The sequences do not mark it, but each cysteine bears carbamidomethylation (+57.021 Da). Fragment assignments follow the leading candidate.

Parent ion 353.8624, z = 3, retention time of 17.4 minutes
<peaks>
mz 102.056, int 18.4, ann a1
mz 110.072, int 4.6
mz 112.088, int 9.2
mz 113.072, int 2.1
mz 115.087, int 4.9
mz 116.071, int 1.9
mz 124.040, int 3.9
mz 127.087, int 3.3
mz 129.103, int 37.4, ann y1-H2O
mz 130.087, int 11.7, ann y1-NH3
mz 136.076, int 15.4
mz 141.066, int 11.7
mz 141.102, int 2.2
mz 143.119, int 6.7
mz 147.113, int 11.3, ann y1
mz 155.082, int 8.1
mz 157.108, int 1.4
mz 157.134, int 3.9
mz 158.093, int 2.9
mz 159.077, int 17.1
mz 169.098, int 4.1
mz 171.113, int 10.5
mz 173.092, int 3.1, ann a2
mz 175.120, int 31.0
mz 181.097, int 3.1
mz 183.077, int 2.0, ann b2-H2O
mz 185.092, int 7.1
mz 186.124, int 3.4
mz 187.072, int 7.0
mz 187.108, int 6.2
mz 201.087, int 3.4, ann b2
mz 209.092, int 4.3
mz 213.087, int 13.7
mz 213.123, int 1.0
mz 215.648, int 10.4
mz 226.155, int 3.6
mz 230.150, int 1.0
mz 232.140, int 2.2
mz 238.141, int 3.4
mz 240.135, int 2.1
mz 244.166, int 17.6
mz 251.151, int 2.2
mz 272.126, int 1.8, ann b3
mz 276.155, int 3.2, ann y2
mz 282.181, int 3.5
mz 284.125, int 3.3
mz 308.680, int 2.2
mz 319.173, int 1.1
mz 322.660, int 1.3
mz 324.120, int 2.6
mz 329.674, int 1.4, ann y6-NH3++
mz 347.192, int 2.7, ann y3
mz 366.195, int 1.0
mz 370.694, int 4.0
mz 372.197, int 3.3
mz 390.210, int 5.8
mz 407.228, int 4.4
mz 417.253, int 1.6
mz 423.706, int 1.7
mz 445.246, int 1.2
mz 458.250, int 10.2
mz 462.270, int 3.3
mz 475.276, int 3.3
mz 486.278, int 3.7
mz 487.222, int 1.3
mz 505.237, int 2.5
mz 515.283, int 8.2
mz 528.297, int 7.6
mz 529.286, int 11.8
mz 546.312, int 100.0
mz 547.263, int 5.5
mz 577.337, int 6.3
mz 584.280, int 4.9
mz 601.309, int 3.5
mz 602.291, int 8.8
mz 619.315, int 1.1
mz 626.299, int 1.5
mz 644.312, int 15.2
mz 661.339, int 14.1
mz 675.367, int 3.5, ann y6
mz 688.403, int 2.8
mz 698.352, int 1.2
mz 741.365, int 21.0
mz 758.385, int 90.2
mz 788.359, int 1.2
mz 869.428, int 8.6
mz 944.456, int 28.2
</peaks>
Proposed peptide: EAALKAEAEK, 0.90
Chemical formula: C45H78N12O17
Precursor mass error: +4.3 ppm
Share of listed intensity explained: 14%
Precursor neutral mass: 1058.565 Da
Residues whose order the peaks leave open: E1-A2, K5-E7

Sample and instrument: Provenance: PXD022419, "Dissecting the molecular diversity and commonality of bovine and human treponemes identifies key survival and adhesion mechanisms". Digestion: trypsin. Measurements were performed with Q Exactive as the instrument.